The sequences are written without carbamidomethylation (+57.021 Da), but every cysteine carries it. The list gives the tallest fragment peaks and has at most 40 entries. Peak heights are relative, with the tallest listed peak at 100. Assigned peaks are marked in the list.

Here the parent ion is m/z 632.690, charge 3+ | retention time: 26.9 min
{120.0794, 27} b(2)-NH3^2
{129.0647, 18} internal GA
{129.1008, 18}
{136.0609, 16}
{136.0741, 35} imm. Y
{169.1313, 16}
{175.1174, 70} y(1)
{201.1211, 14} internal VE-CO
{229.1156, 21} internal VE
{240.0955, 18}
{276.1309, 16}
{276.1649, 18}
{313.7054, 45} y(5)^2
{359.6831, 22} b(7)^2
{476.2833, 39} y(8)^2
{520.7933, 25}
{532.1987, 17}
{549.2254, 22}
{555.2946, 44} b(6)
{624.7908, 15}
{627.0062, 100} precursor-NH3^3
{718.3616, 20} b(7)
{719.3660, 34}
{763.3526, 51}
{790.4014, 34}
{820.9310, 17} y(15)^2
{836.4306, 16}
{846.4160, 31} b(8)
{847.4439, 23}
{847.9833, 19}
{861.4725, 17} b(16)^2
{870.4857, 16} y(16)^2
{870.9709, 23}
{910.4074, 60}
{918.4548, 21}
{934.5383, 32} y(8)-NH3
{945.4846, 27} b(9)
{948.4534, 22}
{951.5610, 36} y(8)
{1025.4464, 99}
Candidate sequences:
#1 RVGGANYQVPVEVRPVR	very strong, 99%
Modified residues: none
Formula: C83H138N28O23
Calculated monoisotopic mass: 1895.0490 Da
Cleavages seen: 8 of 16
Order not shown by the fragments: G3-N6, P10-E12, V13-V16

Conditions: Digestion: trypsin. Acquisition details: instrument Orbitrap Exploris 480, fragmentation HCD.